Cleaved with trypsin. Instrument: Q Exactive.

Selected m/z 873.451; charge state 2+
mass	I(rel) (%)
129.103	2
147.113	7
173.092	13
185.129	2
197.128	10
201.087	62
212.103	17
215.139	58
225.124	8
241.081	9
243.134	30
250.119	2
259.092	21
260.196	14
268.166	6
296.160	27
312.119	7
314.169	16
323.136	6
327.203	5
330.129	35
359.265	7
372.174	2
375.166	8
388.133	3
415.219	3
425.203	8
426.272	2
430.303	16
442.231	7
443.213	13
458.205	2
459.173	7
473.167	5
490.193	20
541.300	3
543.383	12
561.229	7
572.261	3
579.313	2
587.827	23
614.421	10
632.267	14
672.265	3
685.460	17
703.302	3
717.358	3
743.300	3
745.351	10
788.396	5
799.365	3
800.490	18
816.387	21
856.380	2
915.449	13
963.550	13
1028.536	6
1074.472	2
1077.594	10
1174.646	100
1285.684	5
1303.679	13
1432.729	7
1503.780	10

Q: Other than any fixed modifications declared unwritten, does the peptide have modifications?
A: No modifications to list.

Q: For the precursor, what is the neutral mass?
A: 1744.887 Da, the result of (m/z minus 1.00728) times 2.

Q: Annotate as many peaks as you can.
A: 129.103: y1-H2O, 147.113: y1, 173.092: int AE-CO, 185.129: int IA, 201.087: int AE, 212.103: int PN, 215.139: a2, 225.124: b2-H2O, 241.081: int EE-H2O, 243.134: b2, 259.092: int EE, 260.196: y2, 296.160: b3-H2O, 312.119: int AEE-H2O, 314.169: b3, 327.203: int AALA, 330.129: int AEE, 359.265: y3, 375.166: int PNY, 415.219: a4, 425.203: b4-H2O, 430.303: y4, 443.213: b4, 490.193: int PNYD, 543.383: y5, 561.229: int PNYDA, 572.261: b5, 579.313: y11-NH3++, 587.827: y11++, 614.421: y6, 632.267: int PNYDAA, 685.460: y7, 800.490: y8, 963.550: y9, 1077.594: y10, 1174.646: y11, 1285.684: y12-H2O, 1303.679: y12, 1432.729: y13, 1503.780: y14

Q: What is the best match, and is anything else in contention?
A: EIAEEPNYDAALAVLK (0.99)